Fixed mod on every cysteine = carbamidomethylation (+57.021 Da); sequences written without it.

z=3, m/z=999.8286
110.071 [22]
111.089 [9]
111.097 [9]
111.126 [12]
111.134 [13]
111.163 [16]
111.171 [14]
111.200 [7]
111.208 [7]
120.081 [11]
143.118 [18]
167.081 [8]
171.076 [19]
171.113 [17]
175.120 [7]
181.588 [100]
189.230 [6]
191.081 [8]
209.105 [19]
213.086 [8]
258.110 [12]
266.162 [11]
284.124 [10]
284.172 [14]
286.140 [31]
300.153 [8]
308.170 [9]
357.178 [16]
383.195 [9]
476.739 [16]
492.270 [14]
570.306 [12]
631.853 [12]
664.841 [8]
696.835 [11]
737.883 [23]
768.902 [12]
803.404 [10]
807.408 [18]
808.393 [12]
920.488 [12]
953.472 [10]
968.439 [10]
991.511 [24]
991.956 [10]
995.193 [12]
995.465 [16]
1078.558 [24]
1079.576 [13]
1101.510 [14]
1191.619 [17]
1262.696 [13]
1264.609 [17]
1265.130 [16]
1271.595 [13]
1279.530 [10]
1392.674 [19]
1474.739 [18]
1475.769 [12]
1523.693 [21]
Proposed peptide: VADALTNAVAHVDDMPN[+0.9840]ALSALSDLHAHK, good
Molecular formula: C128H205N37O44S
Calculated monoisotopic mass: 2996.4662 Da
Mass error: -0.7 ppm
Protein: Hemoglobin subunit alpha (HBA1, P69905)
Protein positions: 63-91
Protein's organism: Homo sapiens
Measured neutral mass: 2996.464 Da
Peak annotations:
286.140 → b3+
1078.558 → y10+
737.883 → y14++
110.071 → immonium H
1523.693 → b15+
1392.674 → b14+
807.408 → y7+
1474.739 → y14+
143.118 → a2+
1264.609 → y24++
171.113 → b2+
995.465 → b20-NH3++
357.178 → b4+
492.270 → y4+
284.172 → y2+
1262.696 → y12+
631.853 → y12++
258.110 → int. ADA
920.488 → y8+
266.162 → y2-H2O+
696.835 → b14++
284.124 → int. PN[+0.9840]A
803.404 → y15++
308.170 → int. VAH
300.153 → int. DAL

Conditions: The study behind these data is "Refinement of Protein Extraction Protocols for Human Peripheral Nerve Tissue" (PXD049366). Sample: Homo sapiens. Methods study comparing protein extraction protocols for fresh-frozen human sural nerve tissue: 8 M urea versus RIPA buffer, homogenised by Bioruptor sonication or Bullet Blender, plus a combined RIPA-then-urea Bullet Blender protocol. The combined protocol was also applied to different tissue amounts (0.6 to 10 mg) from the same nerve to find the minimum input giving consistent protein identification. Sample conditions: material: sural nerve tissue, fresh frozen; extract: 8 M urea, Bioruptor sonication. Digested with trypsin. Fragment spectra were generated by HCD and measured on Orbitrap Eclipse.